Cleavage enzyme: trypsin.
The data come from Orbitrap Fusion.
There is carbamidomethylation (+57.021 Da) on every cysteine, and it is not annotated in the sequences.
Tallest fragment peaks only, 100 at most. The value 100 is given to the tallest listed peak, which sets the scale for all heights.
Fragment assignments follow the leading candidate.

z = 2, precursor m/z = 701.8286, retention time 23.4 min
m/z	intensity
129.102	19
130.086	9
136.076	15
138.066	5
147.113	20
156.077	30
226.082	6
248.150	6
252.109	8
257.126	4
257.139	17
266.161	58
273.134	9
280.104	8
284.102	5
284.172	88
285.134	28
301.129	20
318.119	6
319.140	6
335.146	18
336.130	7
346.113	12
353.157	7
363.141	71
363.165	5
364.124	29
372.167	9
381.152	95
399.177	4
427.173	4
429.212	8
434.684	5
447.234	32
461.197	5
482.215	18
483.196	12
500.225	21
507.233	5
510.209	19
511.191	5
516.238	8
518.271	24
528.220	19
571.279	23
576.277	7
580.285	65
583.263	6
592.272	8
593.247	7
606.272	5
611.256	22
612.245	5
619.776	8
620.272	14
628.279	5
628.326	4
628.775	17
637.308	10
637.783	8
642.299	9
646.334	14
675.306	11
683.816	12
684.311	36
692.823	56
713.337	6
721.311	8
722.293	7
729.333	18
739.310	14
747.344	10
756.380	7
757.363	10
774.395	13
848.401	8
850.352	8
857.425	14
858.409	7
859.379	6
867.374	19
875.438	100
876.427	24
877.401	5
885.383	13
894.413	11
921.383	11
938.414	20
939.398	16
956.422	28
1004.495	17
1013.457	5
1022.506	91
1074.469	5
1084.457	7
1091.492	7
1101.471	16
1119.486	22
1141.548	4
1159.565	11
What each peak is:
y1: 147.113
y2: 284.172
y3: 447.234
y4: 518.271
y5: 646.334
y6: 774.395
y7: 875.438
y8: 1022.506
y9: 1159.565
y9^2+: 580.285
y10^2+: 637.308
b3: 381.152
b4: 528.220
b7: 885.383
b8: 956.422
b9: 1119.486
b10^2+: 628.775
y1-H2O: 129.102
y1-NH3: 130.086
y2-H2O: 266.161
y6-NH3: 757.363
y7-H2O: 857.425
y7-NH3: 858.409
y8-H2O: 1004.495
y9-H2O: 1141.548
y9-H2O^2+: 571.279
b2-H2O: 226.082
b3-H2O: 363.141
b3-NH3: 364.124
b4-H2O: 510.209
b4-NH3: 511.191
b5-H2O: 611.256
b5-NH3: 612.245
b6-H2O: 739.310
b7-H2O: 867.374
b7-NH3^2+: 434.684
b8-H2O: 938.414
b8-NH3: 939.398
b9-H2O: 1101.471
b10-H2O^2+: 619.776
a3: 353.157
a4: 500.225
a9: 1091.492
prec-H2O^2+: 692.823
int. NH: 252.109
int. QQ: 257.126
int. HF-CO: 257.139
int. YH-CO: 273.134
int. HF: 285.134
int. YH: 301.129
int. QAY: 363.165
int. AYH: 372.167
int. NHF: 399.177
int. TQQA: 429.212
imm(Y): 136.076
Leading candidate: ENHFTQQAYHK (99%)
Theoretical neutral mass: 1401.6426 Da; Matched intensity: 75%; Backbone bonds with an ion: 10 of 10; Stretches of unproven order: none